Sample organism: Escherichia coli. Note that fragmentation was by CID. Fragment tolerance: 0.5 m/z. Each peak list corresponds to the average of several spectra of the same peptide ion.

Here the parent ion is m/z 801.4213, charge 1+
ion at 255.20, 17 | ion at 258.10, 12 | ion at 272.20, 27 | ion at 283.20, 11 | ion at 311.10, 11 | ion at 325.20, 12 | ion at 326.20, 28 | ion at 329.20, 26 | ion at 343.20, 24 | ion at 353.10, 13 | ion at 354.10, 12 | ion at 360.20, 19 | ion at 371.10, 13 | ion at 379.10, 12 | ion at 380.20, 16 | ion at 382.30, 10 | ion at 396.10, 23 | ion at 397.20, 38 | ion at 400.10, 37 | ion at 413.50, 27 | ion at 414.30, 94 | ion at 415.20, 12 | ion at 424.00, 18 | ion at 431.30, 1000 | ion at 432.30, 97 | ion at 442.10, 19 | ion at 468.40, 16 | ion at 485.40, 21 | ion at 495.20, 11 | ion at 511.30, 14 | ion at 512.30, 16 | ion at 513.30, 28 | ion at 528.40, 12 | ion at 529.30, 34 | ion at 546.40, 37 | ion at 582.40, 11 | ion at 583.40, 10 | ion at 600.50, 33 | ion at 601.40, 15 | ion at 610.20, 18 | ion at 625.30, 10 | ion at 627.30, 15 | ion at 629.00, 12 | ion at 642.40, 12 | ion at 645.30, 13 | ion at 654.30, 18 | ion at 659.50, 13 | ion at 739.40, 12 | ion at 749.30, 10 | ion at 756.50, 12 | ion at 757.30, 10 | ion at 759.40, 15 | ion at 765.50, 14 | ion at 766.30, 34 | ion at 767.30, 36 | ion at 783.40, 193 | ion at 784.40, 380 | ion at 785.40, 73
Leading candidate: AAIDAANR - 0.99
Modified residues: none
Elemental formula: C32H56N12O12
Theoretical neutral mass: 800.4141 Da
Intensity explained: 64%
Bond coverage: 2 of 7
From protein: Succinate-semialdehyde dehydrogenase [NADP(+)] GabD (gabD, P25526)
Species: Escherichia coli
Fragment ions:
mz,ion
431.30,y4+
513.30,b6+
414.30,a5+
783.40,prec-H2O+
784.40,prec-NH3+
432.30,y4+ isotope